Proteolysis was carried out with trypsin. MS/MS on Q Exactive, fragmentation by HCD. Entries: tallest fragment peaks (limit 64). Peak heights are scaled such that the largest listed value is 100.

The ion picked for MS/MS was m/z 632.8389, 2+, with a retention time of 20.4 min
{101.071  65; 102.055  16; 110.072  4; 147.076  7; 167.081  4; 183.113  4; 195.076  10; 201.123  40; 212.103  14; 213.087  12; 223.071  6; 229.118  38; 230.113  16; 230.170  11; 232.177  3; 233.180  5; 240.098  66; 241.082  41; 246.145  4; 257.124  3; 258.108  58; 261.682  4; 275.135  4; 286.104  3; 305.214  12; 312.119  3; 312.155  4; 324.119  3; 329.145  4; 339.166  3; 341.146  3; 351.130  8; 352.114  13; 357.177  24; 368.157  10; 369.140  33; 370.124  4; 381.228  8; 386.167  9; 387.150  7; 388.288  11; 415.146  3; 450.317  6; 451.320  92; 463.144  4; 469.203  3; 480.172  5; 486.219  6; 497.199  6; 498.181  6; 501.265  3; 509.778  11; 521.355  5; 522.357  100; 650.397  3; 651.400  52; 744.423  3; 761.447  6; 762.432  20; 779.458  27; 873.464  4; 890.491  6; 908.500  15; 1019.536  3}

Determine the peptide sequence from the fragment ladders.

Precursor (2+) at m/z 632.8389: neutral mass 1263.663 Da.

With water plus a proton (19.018) as the starting point, the y ladder from the C-terminus reads:
y1 451.320: +432.302 = K(+304.21)
y2 522.357: +71.037 = A
y3 651.400: +129.043 = E
y4 779.458: +128.058 = Q
y5 908.500: +129.042 = E
Remaining mass between the last y ion and MH+: 356.17 = an unresolved gap

From a start of one proton (1.007), the b ions read from the N-terminal end:
b2 229.118: +228.111 = perhaps D + L/I, or E + V, or M + P (order unknown)
b3 357.177: +128.059 = Q
b4 486.219: +129.042 = E

So far the sequence reads [228.111]QEQEAK(tmtpro), with masses in place of the unread parts.

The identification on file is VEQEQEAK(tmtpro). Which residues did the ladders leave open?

228.111: VE, 228.111 by calculation
Its calculated mass is 1263.663 Da, and the precursor gives 1263.663.

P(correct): 0.99
Peak annotations: 451.32 = y1; 522.36 = y2; 651.40 = y3; 779.46 = y4; 908.50 = y5; 229.12 = b2; 357.18 = b3; 486.22 = b4; 761.45 = y4-H2O; 762.43 = y4-NH3; 381.23 = y4-H2O++; 890.49 = y5-H2O; 1019.54 = y6-NH3; 509.78 = y6-H2O++; 339.17 = b3-H2O; 201.12 = a2; 230.11 = int. EQ-CO; 240.10 = int. EQ-H2O; 258.11 = int. EQ; 329.15 = int. QEA; 368.16 = int. QEQ-H2O; 369.14 = int. EQE-H2O; 386.17 = int. QEQ; 387.15 = int. EQE; 101.07 = immonium Q; 102.06 = immonium E; 305.21 = tag ion